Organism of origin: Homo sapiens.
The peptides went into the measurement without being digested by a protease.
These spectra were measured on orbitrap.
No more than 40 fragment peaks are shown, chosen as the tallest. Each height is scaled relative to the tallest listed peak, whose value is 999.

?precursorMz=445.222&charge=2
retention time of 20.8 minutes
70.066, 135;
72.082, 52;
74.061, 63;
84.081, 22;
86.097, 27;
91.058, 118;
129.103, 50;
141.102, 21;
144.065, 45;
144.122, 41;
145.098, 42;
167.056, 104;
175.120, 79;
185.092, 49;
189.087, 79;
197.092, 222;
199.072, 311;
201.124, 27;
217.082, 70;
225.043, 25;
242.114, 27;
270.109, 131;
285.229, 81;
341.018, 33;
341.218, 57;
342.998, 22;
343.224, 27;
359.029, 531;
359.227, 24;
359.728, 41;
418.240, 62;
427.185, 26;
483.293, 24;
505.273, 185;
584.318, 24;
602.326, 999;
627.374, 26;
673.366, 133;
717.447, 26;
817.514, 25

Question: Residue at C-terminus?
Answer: That is arginine (R).

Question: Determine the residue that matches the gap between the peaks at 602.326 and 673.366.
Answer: Difference 71.040, in line with alanine (A) (residue mass 71.037).

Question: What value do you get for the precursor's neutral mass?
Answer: Multiplying (m/z − 1.00728) by 2 gives a neutral mass of 888.429 Da.

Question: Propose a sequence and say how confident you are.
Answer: DTAPSGVSR
Confidence: 0.99

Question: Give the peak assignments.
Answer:
70.066	imm(P)
72.082	imm(V)
74.061	imm(T)
175.120	y1
185.092	int. PS
189.087	a2
199.072	b2-H2O
217.082	b2
242.114	int. PSG
270.109	b3-H2O
418.240	y4
505.273	y5
584.318	y6-H2O
602.326	y6
673.366	y7